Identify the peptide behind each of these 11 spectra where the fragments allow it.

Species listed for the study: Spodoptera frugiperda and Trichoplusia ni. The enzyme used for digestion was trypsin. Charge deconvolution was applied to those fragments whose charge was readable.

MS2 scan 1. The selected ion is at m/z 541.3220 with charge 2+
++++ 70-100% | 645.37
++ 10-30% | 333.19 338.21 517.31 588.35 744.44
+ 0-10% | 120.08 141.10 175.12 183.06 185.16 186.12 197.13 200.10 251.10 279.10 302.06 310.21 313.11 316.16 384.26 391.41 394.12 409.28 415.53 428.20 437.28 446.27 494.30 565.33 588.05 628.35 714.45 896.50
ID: [Gln->pyro-Glu]-QLLVGAAIGTR, probability 0.99
Ions assigned:
| m/z | ion |
|---|---|
| 175.12 | y1 |
| 197.13 | a2 |
| 200.10 | internal-GAA |
| 310.21 | a3 |
| 316.16 | y3-NH3 |
| 333.19 | y3 |
| 338.21 | b3 |
| 409.28 | a4 |
| 437.28 | b4 |
| 446.27 | y4 |
| 494.30 | b5 |
| 517.31 | y5 |
| 565.33 | b6 |
| 588.35 | y6 |
| 628.35 | y7-NH3 |
| 645.37 | y7 |
| 744.44 | y8 |

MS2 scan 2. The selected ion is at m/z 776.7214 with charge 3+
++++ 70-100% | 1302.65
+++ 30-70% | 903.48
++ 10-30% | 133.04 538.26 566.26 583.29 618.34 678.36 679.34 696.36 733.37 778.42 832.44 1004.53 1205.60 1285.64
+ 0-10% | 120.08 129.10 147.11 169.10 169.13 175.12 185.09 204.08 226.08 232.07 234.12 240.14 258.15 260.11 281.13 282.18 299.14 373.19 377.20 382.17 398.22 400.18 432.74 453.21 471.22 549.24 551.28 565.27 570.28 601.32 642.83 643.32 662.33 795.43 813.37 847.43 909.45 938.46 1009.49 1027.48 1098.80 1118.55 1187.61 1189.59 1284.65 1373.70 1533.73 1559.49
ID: QNSGPVLVC[Carbamidomethyl]APSNTAVDQLTEK, probability 0.99
Ions assigned:
| m/z | ion |
|---|---|
| 129.10 | y1-H2O |
| 133.04 | imm(C(cam)) |
| 147.11 | y1 |
| 169.10 | internal-AP |
| 185.09 | internal-PS |
| 204.08 | internal-C[Carbamidomethyl]A-CO |
| 226.08 | b2-NH3 |
| 232.07 | internal-C[Carbamidomethyl]A |
| 258.15 | y2-H2O |
| 260.11 | internal-VC[Carbamidomethyl] |
| 281.13 | internal-PSN-H2O |
| 299.14 | internal-PSN |
| 377.20 | y3 |
| 400.18 | internal-PSNT |
| 471.22 | internal-PSNTA |
| 551.28 | y10-NH3++ |
| 565.27 | b6-H2O |
| 566.26 | b6-NH3 |
| 583.29 | b6 |
| 601.32 | y5-NH3 |
| 618.34 | y5 |
| 642.83 | y12-H2O++ |
| 643.32 | y12-NH3++ |
| 678.36 | b7-H2O |
| 679.34 | b7-NH3 |
| 696.36 | b7 |
| 733.37 | y6 |
| 778.42 | b8-NH3 |
| 795.43 | b8 |
| 832.44 | y7 |
| 903.48 | y8 |
| 938.46 | b9-NH3 |
| 1004.53 | y9 |
| 1009.49 | b10-NH3 |
| 1118.55 | y10 |
| 1187.61 | y11-H2O |
| 1205.60 | y11 |
| 1284.65 | y12-H2O |
| 1285.64 | y12-NH3 |
| 1302.65 | y12 |
| 1373.70 | y13 |
| 1533.73 | y14 |

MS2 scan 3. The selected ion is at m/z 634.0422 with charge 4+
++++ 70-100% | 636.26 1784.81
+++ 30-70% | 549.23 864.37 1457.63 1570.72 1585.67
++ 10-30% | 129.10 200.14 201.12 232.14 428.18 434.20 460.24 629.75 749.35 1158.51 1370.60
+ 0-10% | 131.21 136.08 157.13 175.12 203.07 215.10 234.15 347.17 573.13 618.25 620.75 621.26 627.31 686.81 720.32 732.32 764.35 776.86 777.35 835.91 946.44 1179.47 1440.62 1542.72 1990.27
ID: AKPSAGDPDDRMESIVDISDSDGR, probability 0.99
From protein: Serine/arginine repetitive matrix protein 2-like (LOC113508830, A0A7E5X5N9)
Ions assigned:
| m/z | ion |
|---|---|
| 175.12 | y1 |
| 200.14 | b2 |
| 201.12 | internal-SI |
| 203.07 | internal-SD |
| 215.10 | internal-VD |
| 232.14 | y2 |
| 347.17 | y3 |
| 428.18 | internal-PSAGD |
| 434.20 | y4 |
| 549.23 | y5 |
| 618.25 | y6-H2O |
| 627.31 | b7 |
| 636.26 | y6 |
| 720.32 | b14-H2O++ |
| 776.86 | b15-H2O++ |
| 777.35 | b15-NH3++ |
| 864.37 | y8 |
| 1158.51 | y22-H2O++ |
| 1370.60 | b13 |
| 1440.62 | b14-NH3 |
| 1457.63 | b14 |
| 1542.72 | a15 |
| 1570.72 | b15 |
| 1784.81 | b17 |

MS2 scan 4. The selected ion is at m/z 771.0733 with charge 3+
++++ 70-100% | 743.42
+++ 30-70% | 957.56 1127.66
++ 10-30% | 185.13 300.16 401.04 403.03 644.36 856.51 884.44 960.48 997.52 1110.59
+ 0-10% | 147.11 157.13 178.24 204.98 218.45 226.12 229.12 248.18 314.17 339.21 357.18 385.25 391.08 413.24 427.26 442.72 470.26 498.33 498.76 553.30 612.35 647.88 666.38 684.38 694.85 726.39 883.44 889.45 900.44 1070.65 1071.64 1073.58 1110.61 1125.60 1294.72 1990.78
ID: LAELVENMPQILANMPEIASK, probability 0.99
Ions assigned:
| m/z | ion |
|---|---|
| 147.11 | y1 |
| 157.13 | a2 |
| 185.13 | b2 |
| 314.17 | b3 |
| 413.24 | internal-AELV |
| 427.26 | b4 |
| 644.36 | y6 |
| 883.44 | b8-NH3 |
| 884.44 | y16-H2O++ |
| 889.45 | y8 |
| 900.44 | b8 |
| 960.48 | y9 |
| 997.52 | b9 |
| 1073.58 | y10 |

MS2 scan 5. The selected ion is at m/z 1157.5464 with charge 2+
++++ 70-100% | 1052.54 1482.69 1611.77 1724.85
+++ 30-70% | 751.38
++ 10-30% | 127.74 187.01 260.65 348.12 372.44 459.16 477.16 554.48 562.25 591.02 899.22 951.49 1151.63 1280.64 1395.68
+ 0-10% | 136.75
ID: ETMDILESDEVTSIAMSSISR, probability 0.99
From protein: Peroxisomal biogenesis factor 3 (LOC113499318, A0A7E5W4F4)
Ions assigned:
| m/z | ion |
|---|---|
| 348.12 | internal-TMD |
| 459.16 | b4-H2O |
| 477.16 | b4 |
| 751.38 | y7 |
| 951.49 | y9 |
| 1052.54 | y10 |
| 1151.63 | y11 |
| 1280.64 | y12 |
| 1395.68 | y13 |
| 1482.69 | y14 |
| 1611.77 | y15 |
| 1724.85 | y16 |

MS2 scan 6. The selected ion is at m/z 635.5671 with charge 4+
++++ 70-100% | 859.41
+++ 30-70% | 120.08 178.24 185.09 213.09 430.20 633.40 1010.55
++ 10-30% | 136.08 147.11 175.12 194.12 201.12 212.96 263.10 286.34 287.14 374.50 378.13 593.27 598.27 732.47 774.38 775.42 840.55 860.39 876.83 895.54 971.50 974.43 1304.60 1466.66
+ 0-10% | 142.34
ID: DPVTGQLILHYSQIDPSHFEDK, probability 0.60
Ions assigned:
| m/z | ion |
|---|---|
| 120.08 | imm(F) |
| 136.08 | imm(Y) |
| 147.11 | y1 |
| 185.09 | a2 |
| 201.12 | internal-VT |
| 213.09 | b2 |
| 287.14 | y7+++ |
| 430.20 | y7++ |
| 598.27 | b6 |
| 859.41 | y7 |
| 971.50 | y16++ |
| 974.43 | y8 |

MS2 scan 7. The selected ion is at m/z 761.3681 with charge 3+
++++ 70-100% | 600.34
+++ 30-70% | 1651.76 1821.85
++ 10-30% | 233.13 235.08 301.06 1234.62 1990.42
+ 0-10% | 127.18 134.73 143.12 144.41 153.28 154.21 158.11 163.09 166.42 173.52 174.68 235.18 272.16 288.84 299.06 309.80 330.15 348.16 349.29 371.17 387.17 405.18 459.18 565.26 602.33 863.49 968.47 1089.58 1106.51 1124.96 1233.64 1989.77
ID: ISM[Oxidation]LGISTDDGSDVM[Oxidation]KPPTGTK, probability 0.90
Ions assigned:
| m/z | ion |
|---|---|
| 235.08 | internal-SM[Oxidation] |
| 330.15 | b3-H2O |
| 348.16 | b3 |
| 405.18 | internal-SM[Oxidation]LG |
| 600.34 | y6 |
| 1089.58 | y10 |
| 1106.51 | b11 |
| 1233.64 | y12 |
| 1651.76 | y16 |
| 1821.85 | y18 |

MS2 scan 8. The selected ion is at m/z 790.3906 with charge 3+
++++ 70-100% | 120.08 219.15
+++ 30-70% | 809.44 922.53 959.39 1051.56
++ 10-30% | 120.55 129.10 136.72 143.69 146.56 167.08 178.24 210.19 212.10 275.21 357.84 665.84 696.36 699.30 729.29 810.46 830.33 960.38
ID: FVPNQTEEMEIEILEEYKK, probability 0.90
Ions assigned:
| m/z | ion |
|---|---|
| 120.08 | imm(F) |
| 129.10 | y1-H2O |
| 212.10 | internal-PN |
| 219.15 | a2 |
| 275.21 | y2 |
| 696.36 | y5 |
| 699.30 | internal-PNQTEE |
| 809.44 | y6 |
| 922.53 | y7 |
| 1051.56 | y8 |

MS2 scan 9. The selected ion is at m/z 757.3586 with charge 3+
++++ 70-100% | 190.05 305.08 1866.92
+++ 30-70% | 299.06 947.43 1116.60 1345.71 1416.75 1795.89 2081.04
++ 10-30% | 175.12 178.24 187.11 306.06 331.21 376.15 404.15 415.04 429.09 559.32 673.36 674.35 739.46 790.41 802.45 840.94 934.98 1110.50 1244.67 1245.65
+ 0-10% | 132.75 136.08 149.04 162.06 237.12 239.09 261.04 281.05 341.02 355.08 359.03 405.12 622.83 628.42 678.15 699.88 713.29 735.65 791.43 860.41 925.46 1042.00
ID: [Acetyl]-M[Oxidation]DVADTYATQSQVKDEVGVR, probability 0.99
Ions assigned:
| m/z | ion |
|---|---|
| 136.08 | imm(Y) |
| 162.06 | a1 |
| 175.12 | y1 |
| 190.05 | b1 |
| 305.08 | b2 |
| 331.21 | y3 |
| 376.15 | a3 |
| 404.15 | b3 |
| 559.32 | y5 |
| 622.83 | y11++ |
| 673.36 | y12++ |
| 674.35 | y6 |
| 699.88 | y13-H2O++ |
| 790.41 | y14++ |
| 802.45 | y7 |
| 840.94 | y15++ |
| 925.46 | y17-NH3++ |
| 1116.60 | y10 |
| 1244.67 | y11 |
| 1345.71 | y12 |
| 1416.75 | y13 |
| 1795.89 | y16 |
| 1866.92 | y17 |
| 2081.04 | y19 |

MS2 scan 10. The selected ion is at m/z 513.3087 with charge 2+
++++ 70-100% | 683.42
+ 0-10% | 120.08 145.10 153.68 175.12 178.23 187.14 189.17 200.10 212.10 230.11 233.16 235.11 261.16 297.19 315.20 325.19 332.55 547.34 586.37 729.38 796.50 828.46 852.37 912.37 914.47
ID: AGTLPGQILR, probability 0.90
From protein: Protein peste-like isoform X1 (LOC113497454, A0A7E5VWV3)
Ions assigned:
| m/z | ion |
|---|---|
| 175.12 | y1 |
| 212.10 | b3-H2O |
| 230.11 | b3 |
| 325.19 | b4-H2O |
| 586.37 | y5 |
| 683.42 | y6 |
| 796.50 | y7 |

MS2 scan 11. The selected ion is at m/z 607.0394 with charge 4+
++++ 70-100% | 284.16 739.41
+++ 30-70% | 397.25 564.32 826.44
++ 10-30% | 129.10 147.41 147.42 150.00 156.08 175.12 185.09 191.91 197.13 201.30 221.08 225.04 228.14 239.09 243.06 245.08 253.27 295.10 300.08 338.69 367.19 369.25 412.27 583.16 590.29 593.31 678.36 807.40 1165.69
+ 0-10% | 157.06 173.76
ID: SPVIPTENSDSDDELSPETHKK, probability 0.90
From protein: Nucleolar complex protein 2 homolog (LOC113493303, A0A7E5VFF9)
Ions assigned:
| m/z | ion |
|---|---|
| 129.10 | y1-H2O |
| 185.09 | b2 |
| 197.13 | internal-PV |
| 245.08 | internal-DE |
| 284.16 | b3 |
| 369.25 | a4 |
| 397.25 | b4 |
| 412.27 | y3 |
| 593.31 | internal-PETHK |
| 739.41 | y6 |
| 826.44 | y7 |